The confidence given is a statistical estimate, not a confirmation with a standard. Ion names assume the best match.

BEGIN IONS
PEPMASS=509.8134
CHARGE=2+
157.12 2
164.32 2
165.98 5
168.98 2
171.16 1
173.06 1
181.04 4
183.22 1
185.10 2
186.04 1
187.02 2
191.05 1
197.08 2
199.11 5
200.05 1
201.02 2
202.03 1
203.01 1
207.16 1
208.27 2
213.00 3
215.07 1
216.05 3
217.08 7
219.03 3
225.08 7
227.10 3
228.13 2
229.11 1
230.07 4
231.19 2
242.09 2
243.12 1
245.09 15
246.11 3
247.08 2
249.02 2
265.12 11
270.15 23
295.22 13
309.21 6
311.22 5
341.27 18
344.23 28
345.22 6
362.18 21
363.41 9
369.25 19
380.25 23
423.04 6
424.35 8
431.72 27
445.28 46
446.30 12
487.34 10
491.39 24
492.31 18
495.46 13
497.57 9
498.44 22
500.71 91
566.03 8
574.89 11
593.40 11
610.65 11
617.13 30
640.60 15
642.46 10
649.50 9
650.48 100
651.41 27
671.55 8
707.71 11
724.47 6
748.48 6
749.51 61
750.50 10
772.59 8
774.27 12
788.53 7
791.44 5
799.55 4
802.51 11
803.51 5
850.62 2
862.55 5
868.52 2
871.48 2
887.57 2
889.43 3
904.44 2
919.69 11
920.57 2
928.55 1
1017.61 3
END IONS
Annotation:
208.27  y2 +GK(+4.03)
295.22  y3 +S
593.40  y6 +NLA
650.48  y7 +G
749.51  y8 +V
862.55  y9 +I
431.72  y9(2+)
919.69  y10 +G
270.15  b3 +VGI
369.25  b4 +V
724.47  b8
868.52  b10 +SG
341.27  a4
500.71  precursor-H2O(2+)
651.41  y7 isotope
750.50  y8 isotope
920.57  y10 isotope
Peptide call: VGIVGNLASGK(+4.03)
Certainty: secure, 99%
Other possibilities: none in contention
Mods: a SILAC label on K11 | Theoretical neutral mass: 1017.6121 Da | Mass error: +0.2 ppm | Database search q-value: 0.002 | Protein match: Arf-GAP with GTPase, ANK repeat and PH domain-containing protein 1 (AGAP1, Q9UPQ3) | Organism: Homo sapiens | Observed mass: 1017.612 Da | Order not shown by the fragments: N6-A8

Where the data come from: Material from Homo sapiens was analysed. The sample: strain: Flp-In T-REx 293; material: cells; time: 3 h induction. The sample was digested using trypsin. Which instrument? LTQ Orbitrap Elite. Fragment masses are of low resolution, good to about 0.5 m/z.